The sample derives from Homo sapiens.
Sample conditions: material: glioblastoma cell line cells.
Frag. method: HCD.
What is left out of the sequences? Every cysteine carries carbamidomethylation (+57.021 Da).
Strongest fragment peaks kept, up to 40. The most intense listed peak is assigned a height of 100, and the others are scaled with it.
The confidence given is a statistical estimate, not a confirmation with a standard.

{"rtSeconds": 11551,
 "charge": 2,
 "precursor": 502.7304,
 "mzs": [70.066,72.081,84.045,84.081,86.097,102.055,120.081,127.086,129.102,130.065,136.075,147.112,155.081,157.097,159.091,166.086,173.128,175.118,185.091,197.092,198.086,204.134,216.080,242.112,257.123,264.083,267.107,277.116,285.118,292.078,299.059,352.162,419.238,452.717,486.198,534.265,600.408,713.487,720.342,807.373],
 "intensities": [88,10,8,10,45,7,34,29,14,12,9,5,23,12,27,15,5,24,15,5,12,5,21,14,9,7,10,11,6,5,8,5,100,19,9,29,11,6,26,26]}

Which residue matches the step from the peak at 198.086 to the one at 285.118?
Subtraction gives 87.032, which matches the residue mass of serine (S) (87.032).

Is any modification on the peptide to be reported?
Yes. Reportable: carbamylation on the N-terminus.

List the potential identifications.
(+43.01)-GPSWDPFR - 0.99

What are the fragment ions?
70.066 immonium P, 120.081 immonium F, 157.097 internal PS-CO, 159.091 immonium W, 175.118 y(1), 185.091 internal PS, 198.086 b(2), 257.123 a(3), 267.107 b(3)-H2O, 285.118 b(3), 352.162 y(5)-NH3^2, 419.238 y(3), 452.717 y(7)^2, 486.198 internal PSWD, 534.265 y(4), 720.342 y(5), 807.373 y(6)

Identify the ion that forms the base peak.
The peak at m/z 419.238 is the ion y(3), which here means the last 3 residues (PFR), charge 1+.